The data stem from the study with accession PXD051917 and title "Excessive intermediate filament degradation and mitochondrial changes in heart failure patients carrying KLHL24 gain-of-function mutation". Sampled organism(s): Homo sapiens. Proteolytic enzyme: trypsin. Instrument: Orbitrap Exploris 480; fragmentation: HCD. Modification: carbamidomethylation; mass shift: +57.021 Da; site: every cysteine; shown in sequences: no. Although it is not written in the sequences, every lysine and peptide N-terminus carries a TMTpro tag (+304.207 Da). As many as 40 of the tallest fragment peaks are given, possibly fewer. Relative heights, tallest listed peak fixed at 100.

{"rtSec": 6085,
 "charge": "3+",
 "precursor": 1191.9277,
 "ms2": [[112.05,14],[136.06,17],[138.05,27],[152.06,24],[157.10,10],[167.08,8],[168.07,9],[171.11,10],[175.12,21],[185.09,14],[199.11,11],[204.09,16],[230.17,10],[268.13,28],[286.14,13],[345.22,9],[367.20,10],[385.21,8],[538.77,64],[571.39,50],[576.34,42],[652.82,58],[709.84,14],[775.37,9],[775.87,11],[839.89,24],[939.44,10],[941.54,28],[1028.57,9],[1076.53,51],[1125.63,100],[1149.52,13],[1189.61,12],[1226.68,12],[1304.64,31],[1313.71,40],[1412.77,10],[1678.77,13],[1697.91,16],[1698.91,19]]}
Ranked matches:
1) RDPSSNDIN(deam)GGMEPTPSTVSTPSPSADLLGLR (99%)
Modified residues: deamidation on N9 | Chemical formula: C143[13C]7H246N40[15N]2O56S | Error: +0.7 ppm | Backbone bonds with an ion: 17 of 31 | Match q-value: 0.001 | From protein: AP-2 complex subunit alpha-1 (AP2A1, O95782) | Protein's organism: Homo sapiens
Peaks accounted for:
175.12 y1
345.22 y3
571.39 y5
941.54 y9
1028.57 y10
1125.63 y11
1226.68 y12
1313.71 y13
1412.77 y14
1697.91 y17
576.34 b2
1076.53 b7
538.77 b7 2+
1189.61 b8
1304.64 b9
652.82 b9 2+
709.84 b11 2+
775.37 b12 2+
1678.77 b13
839.89 b13 2+
157.10 int PS-CO
167.08 int PS-H2O
171.11 int LG
185.09 int PS
199.11 int PT
286.14 int IN(deam)G
385.21 int PSTV
775.87 b12 2+ isotope
1698.91 y17 isotope